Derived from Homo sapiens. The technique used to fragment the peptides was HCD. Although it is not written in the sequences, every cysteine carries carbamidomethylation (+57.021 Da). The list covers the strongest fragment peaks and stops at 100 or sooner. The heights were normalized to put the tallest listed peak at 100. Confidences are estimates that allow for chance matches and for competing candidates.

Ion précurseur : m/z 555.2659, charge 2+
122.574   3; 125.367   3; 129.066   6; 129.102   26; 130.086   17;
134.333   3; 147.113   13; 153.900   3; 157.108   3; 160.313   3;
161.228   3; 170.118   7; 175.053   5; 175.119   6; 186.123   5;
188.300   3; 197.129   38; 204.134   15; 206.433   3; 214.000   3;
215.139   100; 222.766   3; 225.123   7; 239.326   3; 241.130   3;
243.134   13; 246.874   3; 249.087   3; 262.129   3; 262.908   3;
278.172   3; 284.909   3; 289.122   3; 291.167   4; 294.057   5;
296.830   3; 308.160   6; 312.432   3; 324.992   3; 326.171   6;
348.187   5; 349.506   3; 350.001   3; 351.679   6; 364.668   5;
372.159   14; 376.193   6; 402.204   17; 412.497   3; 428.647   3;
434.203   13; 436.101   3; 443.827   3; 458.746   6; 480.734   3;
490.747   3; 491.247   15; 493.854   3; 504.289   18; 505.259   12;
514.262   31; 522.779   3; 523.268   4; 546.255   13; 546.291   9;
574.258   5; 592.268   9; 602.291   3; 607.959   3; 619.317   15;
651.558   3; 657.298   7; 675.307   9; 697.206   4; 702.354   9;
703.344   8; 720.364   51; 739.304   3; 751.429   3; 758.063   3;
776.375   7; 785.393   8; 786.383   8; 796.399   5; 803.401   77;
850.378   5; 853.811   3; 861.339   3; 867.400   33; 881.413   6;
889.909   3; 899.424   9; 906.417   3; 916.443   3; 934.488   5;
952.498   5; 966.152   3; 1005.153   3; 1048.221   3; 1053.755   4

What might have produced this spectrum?
EIM(ox)TDRGSGK (secure)

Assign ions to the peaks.
- 129.102: y1-H2O
- 130.086: y1-NH3
- 147.113: y1
- 186.123: y2-H2O
- 204.134: y2
- 215.139: a2
- 225.123: b2-H2O
- 243.134: b2
- 291.167: y3
- 326.171: b3-CH4SO
- 348.187: y4
- 351.679: y7-H2O++
- 372.159: b3-H2O
- 402.204: y8-CH4SO++
- 434.203: y8++
- 458.746: y9-CH4SO++
- 490.747: y9++
- 504.289: y5
- 523.268: prec-CH4SO++
- 546.255: prec-H2O++
- 602.291: y6-NH3
- 619.317: y6
- 702.354: y7-H2O
- 703.344: y7-NH3
- 720.364: y7
- 803.401: y8-CH4SO
- 850.378: y8-NH3
- 867.400: y8
- 899.424: b9-CH4SO

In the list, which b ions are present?
b2.

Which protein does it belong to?
Heterogeneous nuclear ribonucleoprotein A1 (HNRNPA1, P09651), residues 135 to 144 (other genes whose proteins hold it: 2).

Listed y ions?
y1, y2, y3, y4, y5, y6, y7, y8 and y9.

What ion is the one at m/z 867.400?
The ion y8 gives the peak at m/z 867.400; it corresponds to the last 8 residues (MTDRGSGK), charge 1+.